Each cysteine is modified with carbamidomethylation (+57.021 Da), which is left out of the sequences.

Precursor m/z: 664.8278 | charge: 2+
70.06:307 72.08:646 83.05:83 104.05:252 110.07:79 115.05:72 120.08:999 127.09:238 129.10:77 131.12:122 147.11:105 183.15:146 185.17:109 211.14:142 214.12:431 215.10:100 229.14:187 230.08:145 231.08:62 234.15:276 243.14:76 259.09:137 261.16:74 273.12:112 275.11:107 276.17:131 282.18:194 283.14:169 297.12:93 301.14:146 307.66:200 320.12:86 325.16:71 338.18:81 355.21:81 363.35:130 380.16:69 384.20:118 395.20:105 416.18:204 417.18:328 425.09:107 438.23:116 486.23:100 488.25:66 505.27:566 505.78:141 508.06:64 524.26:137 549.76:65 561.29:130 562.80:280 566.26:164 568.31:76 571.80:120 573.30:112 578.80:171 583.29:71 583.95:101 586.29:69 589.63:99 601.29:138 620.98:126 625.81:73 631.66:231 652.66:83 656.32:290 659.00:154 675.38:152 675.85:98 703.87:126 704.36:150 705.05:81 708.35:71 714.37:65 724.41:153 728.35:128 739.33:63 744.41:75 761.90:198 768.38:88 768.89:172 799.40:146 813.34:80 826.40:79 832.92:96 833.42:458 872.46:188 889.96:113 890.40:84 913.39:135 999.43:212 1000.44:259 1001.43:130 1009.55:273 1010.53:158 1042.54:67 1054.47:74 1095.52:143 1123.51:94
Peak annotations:
immonium P: 70.06
immonium H: 110.07
immonium F: 120.08
y1: 147.11
y2: 234.15
internal-PIA: 282.18
b3: 320.12
b4: 417.18
y4: 486.23
y9(2+): 505.27
a6: 573.30
y10(2+): 578.80
b6-H2O: 583.29
b6: 601.29
prec-NH3(2+): 656.32
y6: 728.35
y7: 799.40
y9: 1009.55
b10: 1095.52
First choice: GDFPIALEHDSK, probability 0.99
Modified residues: none
Formula: C59H89N15O20
Explained intensity: 29%
Cleavages seen: 8 of 11
Source protein: Parkin coregulated (PACRG, A0A3Q2HYS0)
Protein positions: 79-90
Taxon: Equus caballus
Neutral mass: 1327.641 Da
Residues whose order the peaks leave open: G1-D2, L7-E8, H9-D10

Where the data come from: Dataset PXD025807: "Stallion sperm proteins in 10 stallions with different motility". The origin of the sample is Equus caballus. Experimental condition: material: spermatozoa; method: reversed-phase UHPLC, positive ESI, Q-TOF, auto MS/MS, label-free. The protein sample was treated with trypsin for digestion. MS2 fragmentation method: CID.